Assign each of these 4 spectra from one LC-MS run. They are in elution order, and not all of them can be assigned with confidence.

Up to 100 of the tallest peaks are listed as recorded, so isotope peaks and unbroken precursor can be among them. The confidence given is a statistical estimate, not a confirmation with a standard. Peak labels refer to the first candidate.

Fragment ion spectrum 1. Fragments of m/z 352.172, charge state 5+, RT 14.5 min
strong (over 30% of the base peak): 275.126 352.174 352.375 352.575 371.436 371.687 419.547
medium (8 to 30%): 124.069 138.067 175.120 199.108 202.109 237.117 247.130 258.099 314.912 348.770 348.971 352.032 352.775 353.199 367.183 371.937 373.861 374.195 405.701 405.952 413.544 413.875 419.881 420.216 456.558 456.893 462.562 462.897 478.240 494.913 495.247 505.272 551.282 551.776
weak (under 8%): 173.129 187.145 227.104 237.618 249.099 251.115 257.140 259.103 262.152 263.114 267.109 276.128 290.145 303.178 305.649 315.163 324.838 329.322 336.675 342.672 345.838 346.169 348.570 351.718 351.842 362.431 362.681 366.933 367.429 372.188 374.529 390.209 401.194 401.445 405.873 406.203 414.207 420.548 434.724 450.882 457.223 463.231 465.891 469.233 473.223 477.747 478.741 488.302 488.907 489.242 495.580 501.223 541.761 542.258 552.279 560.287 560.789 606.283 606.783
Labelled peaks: [(138.067, "b2++"), (175.120, "y1+"), (199.108, "int PE-CO"), (227.104, "int PE"), (247.130, "a2+"), (249.099, "int EH-H2O"), (251.115, "b4++"), (267.109, "int EH"), (275.126, "b2+"), (276.128, "b2+ 13C"), (290.145, "y2+"), (324.838, "y8+++"), (336.675, "y5++"), (348.570, "prec-H2O^5"), (348.770, "prec-NH3^5"), (348.971, "prec-NH3^5 13C"), (352.174, "prec^5"), (352.375, "prec^5 13C"), (352.575, "prec^5 13C2"), (352.775, "prec^5 13C3"), (373.861, "y9+++"), (374.195, "y9+++ 13C"), (374.529, "y9+++ 13C2"), (419.547, "y10+++"), (419.881, "y10+++ 13C"), (420.216, "y10+++ 13C2"), (420.548, "y10+++ 13C3"), (434.724, "y7-NH3++"), (462.562, "y11+++"), (462.897, "y11+++ 13C"), (463.231, "y11+++ 13C2"), (473.223, "a4+"), (477.747, "y8-H2O++"), (478.240, "y8-NH3++"), (478.741, "y8-NH3++ 13C"), (494.913, "y12+++"), (495.247, "y12+++ 13C"), (495.580, "y12+++ 13C2"), (501.223, "b4+"), (551.282, "y9-H2O++"), (551.776, "y9-NH3++"), (552.279, "y9-NH3++ 13C"), (560.287, "y9++"), (560.789, "y9++ 13C")]
Matches:
1) HHPEHFSGRPREDR	fairly confident

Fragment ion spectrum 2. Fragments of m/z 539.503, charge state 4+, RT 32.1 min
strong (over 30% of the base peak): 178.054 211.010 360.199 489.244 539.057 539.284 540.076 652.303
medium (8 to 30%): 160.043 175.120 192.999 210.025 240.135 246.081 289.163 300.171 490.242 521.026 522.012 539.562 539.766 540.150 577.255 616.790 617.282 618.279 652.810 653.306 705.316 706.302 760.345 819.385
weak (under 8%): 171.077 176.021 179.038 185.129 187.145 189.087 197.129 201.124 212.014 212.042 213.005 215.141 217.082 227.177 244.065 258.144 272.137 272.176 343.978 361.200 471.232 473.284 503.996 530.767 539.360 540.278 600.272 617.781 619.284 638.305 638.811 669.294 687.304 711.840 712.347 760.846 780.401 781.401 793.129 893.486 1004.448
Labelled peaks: [(175.120, "y1+"), (272.137, "y2-NH3+"), (272.176, "a2+"), (289.163, "y2+"), (300.171, "b2+"), (360.199, "y3+"), (361.200, "y3+ 13C"), (471.232, "y4-H2O+"), (489.244, "y4+"), (530.767, "b8++"), (600.272, "y5-H2O+"), (616.790, "b10++"), (618.279, "y5+"), (619.284, "y5+ 13C"), (652.303, "b11++"), (652.810, "b11++ 13C"), (653.306, "b11++ 13C2"), (687.304, "y6-H2O+"), (705.316, "y6+"), (760.345, "b13-H2O++"), (760.846, "b13-H2O++ 13C")]
Matches:
1) IWVHNC(cam)HIGDAFSEEANR	confident

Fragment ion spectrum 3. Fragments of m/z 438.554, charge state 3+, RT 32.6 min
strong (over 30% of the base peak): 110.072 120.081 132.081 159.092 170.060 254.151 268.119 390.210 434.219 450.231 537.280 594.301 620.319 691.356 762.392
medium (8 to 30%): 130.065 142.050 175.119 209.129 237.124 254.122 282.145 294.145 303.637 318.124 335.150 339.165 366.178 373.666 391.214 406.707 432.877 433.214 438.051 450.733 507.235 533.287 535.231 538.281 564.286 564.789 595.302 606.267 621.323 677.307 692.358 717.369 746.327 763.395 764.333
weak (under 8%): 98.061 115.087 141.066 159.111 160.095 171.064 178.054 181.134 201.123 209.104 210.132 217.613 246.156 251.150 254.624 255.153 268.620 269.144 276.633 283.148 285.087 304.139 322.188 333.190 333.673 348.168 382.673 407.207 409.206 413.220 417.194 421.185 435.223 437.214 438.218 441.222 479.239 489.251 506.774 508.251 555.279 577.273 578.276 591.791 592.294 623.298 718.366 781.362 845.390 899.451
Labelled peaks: [(110.072, "imm. H"), (159.092, "imm. W"), (160.095, "imm. W 13C"), (175.119, "y1+"), (217.613, "y3++"), (276.633, "b4++"), (318.124, "y2-NH3+"), (322.188, "int LHA"), (335.150, "y2+"), (366.178, "int DLH"), (417.194, "y3-NH3+"), (432.877, "prec-NH3+++"), (433.214, "prec-NH3+++ 13C"), (434.219, "y3+"), (435.223, "y3+ 13C"), (437.214, "int DLHA"), (438.218, "int DLHA 13C"), (441.222, "y8-H2O++"), (450.231, "y8++"), (450.733, "y8++ 13C"), (506.774, "y9++"), (533.287, "y4+"), (555.279, "y10-H2O++"), (564.286, "y10++"), (564.789, "y10++ 13C"), (595.302, "a5+"), (620.319, "y5+"), (621.323, "y5+ 13C"), (623.298, "b5+"), (691.356, "y6+"), (692.358, "y6+ 13C"), (762.392, "y7+"), (763.395, "y7+ 13C"), (781.362, "b7+"), (899.451, "y8+")]
Matches:
1) WDLHAASVVC(cam)R	confident

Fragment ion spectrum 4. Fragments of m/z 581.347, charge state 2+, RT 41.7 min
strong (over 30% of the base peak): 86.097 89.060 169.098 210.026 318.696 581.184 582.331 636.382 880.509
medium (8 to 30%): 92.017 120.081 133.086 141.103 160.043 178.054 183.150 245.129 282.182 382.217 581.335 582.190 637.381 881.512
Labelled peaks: [(86.097, "imm. L/I"), (141.103, "a2+"), (169.098, "b2+"), (282.182, "b3+"), (880.509, "y7+"), (881.512, "y7+ 13C")]
Matches:
1) APLYKTVEIK	tentative

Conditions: Taxonomy: Homo sapiens. Protein digestion was performed with trypsin. MS2 fragmentation method: HCD.